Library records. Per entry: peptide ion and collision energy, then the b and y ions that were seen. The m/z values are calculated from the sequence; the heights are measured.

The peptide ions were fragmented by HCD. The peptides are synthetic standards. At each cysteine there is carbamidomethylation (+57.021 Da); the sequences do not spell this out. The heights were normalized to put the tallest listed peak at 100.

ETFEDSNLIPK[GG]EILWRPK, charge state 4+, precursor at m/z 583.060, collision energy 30
231.098 1 [b2]
244.166 2 [y2]
400.267 2 [y3]
427.587 8 [y9³⁺]
586.346 7 [y4]
592.351 2 [y8²⁺]
640.877 100 [y9²⁺]
697.419 13 [y10²⁺]
699.430 5 [y5]
753.961 2 [y11²⁺]
810.983 2 [y12²⁺]
812.514 3 [y6]
823.310 3 [b7]
854.499 1 [y13²⁺]
912.012 3 [y14²⁺]
936.395 4 [b8]
941.557 4 [y7]
1280.747 3 [y9]

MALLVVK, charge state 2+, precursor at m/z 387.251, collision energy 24
147.113 15 [y1]
203.085 56 [b2]
246.181 24 [y2]
286.213 3 [y5²⁺]
316.169 11 [b3]
345.250 19 [y3]
429.253 3 [b4]
458.334 24 [y4]
528.321 2 [b5]
571.418 80 [y5]
642.455 100 [y6]

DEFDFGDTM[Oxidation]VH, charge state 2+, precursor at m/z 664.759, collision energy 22
156.077 4 [y1]
245.077 82 [b2]
255.145 4 [y2]
392.145 21 [b3]
402.181 4 [y3]
411.676 7 [y7²⁺]
503.228 13 [y4]
507.172 43 [b4]
542.724 54 [y9²⁺]
607.245 2 [y10²⁺]
618.255 15 [y5]
654.241 22 [b5]
675.277 100 [y6]
711.262 4 [b6]
822.345 69 [y7]
826.289 3 [b7]
927.337 2 [b8]
937.372 69 [y8]
1084.440 41 [y9]
1173.440 1 [b10]

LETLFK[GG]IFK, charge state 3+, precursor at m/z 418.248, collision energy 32
147.113 67 [y1]
243.134 70 [b2]
294.181 100 [y2]
344.182 40 [b3]
398.739 4 [y5²⁺]
407.265 61 [y3]
455.281 5 [y6²⁺]
457.266 6 [b4]
604.334 5 [b5]
649.403 49 [y4]
796.472 87 [y5]
909.556 14 [y6]

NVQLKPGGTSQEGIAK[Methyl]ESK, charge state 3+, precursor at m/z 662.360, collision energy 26
147.113 3 [y1]
214.119 28 [b2]
234.145 21 [y2]
342.177 25 [b3]
363.187 1 [y3]
369.219 1 [b7²⁺]
373.724 7 [y7²⁺]
438.245 4 [y8²⁺]
455.261 17 [b4]
502.275 5 [y9²⁺]
505.298 1 [y4]
545.791 6 [y10²⁺]
576.335 7 [y5]
583.356 3 [b5]
620.320 6 [b12²⁺]
648.831 3 [b13²⁺]
653.336 3 [y13²⁺]
689.419 3 [y6]
701.862 89 [y14²⁺]
746.441 19 [y7]
765.910 34 [y15²⁺]
822.452 49 [y16²⁺]
875.483 9 [y8]
876.468 38 [b17²⁺]
886.481 100 [y17²⁺]
919.984 7 [b18²⁺]
982.532 2 [b10]
1003.542 1 [y9]
1402.717 3 [y14]

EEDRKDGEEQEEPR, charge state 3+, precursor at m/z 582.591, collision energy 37
175.119 15 [y1]
259.092 4 [b2]
272.172 100 [y2]
401.214 13 [y3]
415.686 2 [b7²⁺]
480.207 4 [b8²⁺]
530.257 32 [y4]
544.728 8 [y9²⁺]
608.776 4 [y10²⁺]
658.315 30 [y5]
673.279 4 [b11²⁺]
686.826 4 [y11²⁺]
737.800 4 [b12²⁺]
744.340 7 [y12²⁺]
773.342 6 [b6]
787.358 13 [y6]
808.861 4 [y13²⁺]
830.364 7 [b7]
959.406 7 [b8]
973.422 6 [y8]
1088.449 8 [y9]
1216.508 3 [b10]

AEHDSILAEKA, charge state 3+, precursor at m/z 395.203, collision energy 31
201.087 9 [b2]
218.150 100 [y2]
266.160 6 [y5²⁺]
338.146 30 [b3]
347.193 32 [y3]
418.230 78 [y4]
453.173 42 [b4]
531.314 31 [y5]
540.205 75 [b5]
653.289 25 [b6]

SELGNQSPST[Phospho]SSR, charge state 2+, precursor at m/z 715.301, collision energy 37
175.119 26 [y1]
217.082 100 [b2]
330.166 12 [b3]
349.183 29 [y3]
501.230 30 [b5]
714.282 63 [y6]
801.314 37 [y7]
1100.437 18 [y10]